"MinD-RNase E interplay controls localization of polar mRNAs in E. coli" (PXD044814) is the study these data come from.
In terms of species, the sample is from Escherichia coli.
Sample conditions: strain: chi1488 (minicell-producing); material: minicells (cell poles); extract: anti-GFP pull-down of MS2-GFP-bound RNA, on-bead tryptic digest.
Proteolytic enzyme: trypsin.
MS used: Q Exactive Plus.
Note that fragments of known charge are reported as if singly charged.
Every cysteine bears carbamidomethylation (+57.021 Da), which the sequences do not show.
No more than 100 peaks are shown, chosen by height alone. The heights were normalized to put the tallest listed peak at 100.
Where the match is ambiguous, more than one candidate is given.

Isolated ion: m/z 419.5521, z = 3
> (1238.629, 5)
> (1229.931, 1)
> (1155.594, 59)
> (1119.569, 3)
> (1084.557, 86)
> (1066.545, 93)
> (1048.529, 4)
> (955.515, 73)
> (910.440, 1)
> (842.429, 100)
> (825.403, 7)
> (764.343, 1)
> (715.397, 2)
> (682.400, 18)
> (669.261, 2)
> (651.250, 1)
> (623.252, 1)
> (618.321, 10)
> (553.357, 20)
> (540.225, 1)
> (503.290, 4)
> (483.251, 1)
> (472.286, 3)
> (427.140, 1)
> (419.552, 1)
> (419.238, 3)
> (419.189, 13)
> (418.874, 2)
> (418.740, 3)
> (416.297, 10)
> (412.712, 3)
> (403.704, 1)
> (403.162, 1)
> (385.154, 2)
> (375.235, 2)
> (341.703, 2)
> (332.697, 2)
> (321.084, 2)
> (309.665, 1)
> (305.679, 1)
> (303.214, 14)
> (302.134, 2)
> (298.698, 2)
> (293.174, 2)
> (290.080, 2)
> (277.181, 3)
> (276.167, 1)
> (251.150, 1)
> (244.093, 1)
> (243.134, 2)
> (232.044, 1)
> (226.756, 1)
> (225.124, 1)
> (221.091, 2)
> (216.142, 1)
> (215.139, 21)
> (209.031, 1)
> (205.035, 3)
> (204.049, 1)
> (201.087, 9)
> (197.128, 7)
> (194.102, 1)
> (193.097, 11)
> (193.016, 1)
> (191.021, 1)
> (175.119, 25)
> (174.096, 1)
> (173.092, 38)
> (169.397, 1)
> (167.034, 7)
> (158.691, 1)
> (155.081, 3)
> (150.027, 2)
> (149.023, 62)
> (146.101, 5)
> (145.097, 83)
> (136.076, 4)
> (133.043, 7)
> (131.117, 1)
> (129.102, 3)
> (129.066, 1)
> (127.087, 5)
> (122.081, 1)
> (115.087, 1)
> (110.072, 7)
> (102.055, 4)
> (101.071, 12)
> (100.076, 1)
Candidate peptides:
1. TAEICEHLKR | high
Modifications: only the fixed ones
Elemental formula: C52H89N17O17S
Monoisotopic mass: 1255.6343 Da
Backbone bonds with an ion: 9 of 9
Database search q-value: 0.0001
Organism: Escherichia coli
Precursor neutral mass: 1255.634 Da
Residues the ladder does not order: none
Annotated peaks: [(102.055, "E immonium"), (110.072, "H immonium"), (133.043, "C(cam) immonium"), (145.097, "a2"), (146.101, "a2 isotope"), (155.081, "b2-H2O"), (173.092, "b2"), (174.096, "b2 isotope"), (175.119, "y1"), (201.087, "int(AE)"), (215.139, "int(EI-CO)"), (216.142, "int(EI-CO) isotope"), (225.124, "int(EI-H2O)"), (243.134, "int(EI)"), (251.150, "int(HL)"), (277.181, "y4^2"), (290.080, "int(CE)"), (302.134, "b3"), (303.214, "y2"), (332.697, "y5-H2O^2"), (341.703, "y5^2"), (385.154, "int(EIC-H2O)"), (403.162, "int(EIC)"), (412.712, "y6-H2O^2"), (416.297, "y3"), (419.552, "p^3"), (427.140, "int(CEH)"), (540.225, "int(ICEH)"), (553.357, "y4"), (682.400, "y5"), (825.403, "y6-NH3"), (842.429, "y6"), (955.515, "y7"), (1066.545, "y8-H2O"), (1084.557, "y8"), (1155.594, "y9")]